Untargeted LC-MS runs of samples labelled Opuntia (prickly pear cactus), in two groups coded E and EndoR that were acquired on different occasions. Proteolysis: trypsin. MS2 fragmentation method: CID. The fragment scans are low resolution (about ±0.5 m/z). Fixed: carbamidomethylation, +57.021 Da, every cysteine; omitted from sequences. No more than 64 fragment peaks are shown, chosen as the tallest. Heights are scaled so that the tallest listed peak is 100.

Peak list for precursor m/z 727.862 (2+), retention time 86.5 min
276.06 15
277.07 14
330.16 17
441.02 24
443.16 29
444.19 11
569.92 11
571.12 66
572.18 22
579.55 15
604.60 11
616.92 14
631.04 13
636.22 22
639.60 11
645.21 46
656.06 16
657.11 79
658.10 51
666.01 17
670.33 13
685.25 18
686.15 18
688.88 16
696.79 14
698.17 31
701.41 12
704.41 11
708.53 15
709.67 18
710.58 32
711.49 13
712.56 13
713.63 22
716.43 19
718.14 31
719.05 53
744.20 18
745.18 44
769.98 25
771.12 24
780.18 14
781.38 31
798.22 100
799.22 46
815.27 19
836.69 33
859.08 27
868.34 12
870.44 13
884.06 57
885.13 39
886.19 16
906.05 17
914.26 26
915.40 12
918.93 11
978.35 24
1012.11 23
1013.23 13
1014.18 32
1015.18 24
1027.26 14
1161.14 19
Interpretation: SEILQNLSEFQF
Match confidence: near certain, 99%
Modifications: none | Molecular formula: C66H99N15O22 | Theoretical neutral mass: 1453.7089 Da | Share of listed intensity explained: 43% | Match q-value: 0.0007 | Specificity: one end was not made by the enzyme | Order taken from the database: S1-I3, Q11-F12
Peaks accounted for:
m/z 798.22: b7
m/z 657.11: y5
m/z 571.12: b5
m/z 884.06: y7
m/z 719.05: precursor-H2O^2
m/z 799.22: b7 isotope
m/z 1014.18: b9
m/z 443.16: b4
m/z 769.98: y6
m/z 1015.18: b9 isotope
m/z 441.02: y3
m/z 1012.11: y8
m/z 572.18: b5 isotope
m/z 1161.14: b10
m/z 685.25: b6
m/z 330.16: b3
m/z 780.18: b7-H2O
m/z 1013.23: y8 isotope
m/z 569.92: y4
m/z 444.19: b4 isotope